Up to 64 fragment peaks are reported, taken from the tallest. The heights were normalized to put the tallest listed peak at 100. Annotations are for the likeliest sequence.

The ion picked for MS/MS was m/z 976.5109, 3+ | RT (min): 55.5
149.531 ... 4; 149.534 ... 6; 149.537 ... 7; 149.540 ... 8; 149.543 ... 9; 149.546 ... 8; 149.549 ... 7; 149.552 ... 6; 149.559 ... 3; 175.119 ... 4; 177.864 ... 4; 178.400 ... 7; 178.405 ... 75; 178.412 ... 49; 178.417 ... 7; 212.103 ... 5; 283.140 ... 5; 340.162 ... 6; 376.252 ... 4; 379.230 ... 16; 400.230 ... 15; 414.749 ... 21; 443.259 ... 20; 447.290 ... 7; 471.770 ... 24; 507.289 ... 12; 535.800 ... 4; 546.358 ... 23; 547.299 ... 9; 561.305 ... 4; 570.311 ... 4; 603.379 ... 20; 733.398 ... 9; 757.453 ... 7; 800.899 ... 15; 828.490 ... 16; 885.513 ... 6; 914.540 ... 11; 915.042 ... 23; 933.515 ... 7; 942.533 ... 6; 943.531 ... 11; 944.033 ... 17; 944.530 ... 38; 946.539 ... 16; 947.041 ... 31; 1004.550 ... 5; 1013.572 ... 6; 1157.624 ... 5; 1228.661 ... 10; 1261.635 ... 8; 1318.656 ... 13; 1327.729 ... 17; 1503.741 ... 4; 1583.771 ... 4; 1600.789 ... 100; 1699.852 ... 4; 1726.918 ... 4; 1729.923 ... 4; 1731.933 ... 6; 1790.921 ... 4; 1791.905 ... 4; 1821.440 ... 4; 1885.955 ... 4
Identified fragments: 175.119: y1 +R, 400.230: y4 +PGA, 547.299: y5 +F, 733.398: y7 +SV, 933.515: y9 +TV, 1004.550: y10 +A, 1261.635: y12 +PC(cam), 1318.656: y13 +G, 1503.741: y16 +GGA, 1600.789: y17 +P, 800.899: y17++, 1699.852: y18 +V, 376.252: b1 +(tmtpro)-A, 447.290: b2 +A, 546.358: b3 +V, 603.379: b4 +G, 757.453: b6 +PG, 828.490: b7 +A, 885.513: b8 +G, 942.533: b9 +G, 1013.572: b10 +A, 1157.624: b12 +GS, 1228.661: b13 +A, 1327.729: b14 +V, 1583.771: y17-NH3, 914.540: a9, 212.103: internal GPG, 283.140: internal GPGA, 340.162: internal PGAGG
Possible identities:
#1 (tmtpro)-AAVGPGAGGAGSAVPGGAGPC(cam)ATVSVFPGAR [99%]
Modifications: a TMTpro tag on the N-terminus and carbamidomethylation on C21 | Elemental formula: C120[13C]7H204N36[15N]2O39S | Protein's organism: Homo sapiens | Specificity: one end was not made by the enzyme | Residues the ladder does not order: P5-G6, G11-S12, G16-A18, P20-C21, T23-V24, S25-V26, P28-A30

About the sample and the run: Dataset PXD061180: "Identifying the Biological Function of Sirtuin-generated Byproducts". The sample was sourced from Homo sapiens. Conditions of this sample: strain: HCT116; material: cell lysate; extract: soluble fraction after 48-58 °C heat gradient; multiplexed treatments: water control, O-acetyl-ADP-ribose, ADP-ribose, nicotinamide, NAD, AMP (1 mM each). Digestion of the proteins employed trypsin. The instrument was Orbitrap Fusion Lumos, and the fragmentation method was HCD.